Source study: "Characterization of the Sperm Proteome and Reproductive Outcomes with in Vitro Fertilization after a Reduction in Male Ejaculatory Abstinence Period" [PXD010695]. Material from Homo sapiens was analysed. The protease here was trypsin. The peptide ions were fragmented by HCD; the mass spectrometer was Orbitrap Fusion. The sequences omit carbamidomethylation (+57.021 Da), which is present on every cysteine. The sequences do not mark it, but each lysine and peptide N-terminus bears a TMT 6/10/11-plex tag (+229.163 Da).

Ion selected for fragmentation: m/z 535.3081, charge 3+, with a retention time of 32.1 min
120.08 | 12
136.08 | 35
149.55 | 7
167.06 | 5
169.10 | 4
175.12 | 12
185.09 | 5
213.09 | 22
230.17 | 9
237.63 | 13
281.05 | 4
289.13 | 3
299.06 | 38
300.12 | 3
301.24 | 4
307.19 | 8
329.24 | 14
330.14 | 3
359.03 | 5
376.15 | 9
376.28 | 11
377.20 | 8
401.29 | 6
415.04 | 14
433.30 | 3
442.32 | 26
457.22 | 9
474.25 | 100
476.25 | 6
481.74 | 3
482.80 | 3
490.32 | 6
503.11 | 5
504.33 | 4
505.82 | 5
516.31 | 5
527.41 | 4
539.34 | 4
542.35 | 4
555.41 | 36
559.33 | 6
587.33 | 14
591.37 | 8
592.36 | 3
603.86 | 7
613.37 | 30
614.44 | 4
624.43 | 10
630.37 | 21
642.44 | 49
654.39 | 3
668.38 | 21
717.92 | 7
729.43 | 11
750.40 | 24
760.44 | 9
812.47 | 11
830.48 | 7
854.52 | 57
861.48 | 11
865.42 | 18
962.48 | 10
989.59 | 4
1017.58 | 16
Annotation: 136.08 imm Y; 169.10 int(PA); 175.12 y1; 185.09 int(SP); 213.09 int(PD); 230.17 tag ion; 237.63 y4^2+; 289.13 y2-17; 300.12 int(SPD); 301.24 a1; 329.24 b1; 376.15 int(PDY); 377.20 y3; 442.32 b2; 457.22 y4-17; 474.25 y4; 481.74 y8^2+; 527.41 a3; 555.41 b3; 587.33 y5; 614.44 a4; 624.43 b4-18; 642.44 b4; 750.40 y6; 854.52 b6; 865.42 y7; 962.48 y8; 989.59 a7; 1017.58 b7
Ranking:
#1 VLLSPDYLPAMR (very high, 99%)
Modified residues: only the fixed ones | Elemental formula: C71[13C]4H123N16[15N]O19S | Calculated monoisotopic mass: 1602.9006 Da | Cleavages seen: 10 of 11 | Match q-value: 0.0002 | Organism: Homo sapiens | Measured neutral mass: 1602.902 Da | Stretches of unproven order: A10-M11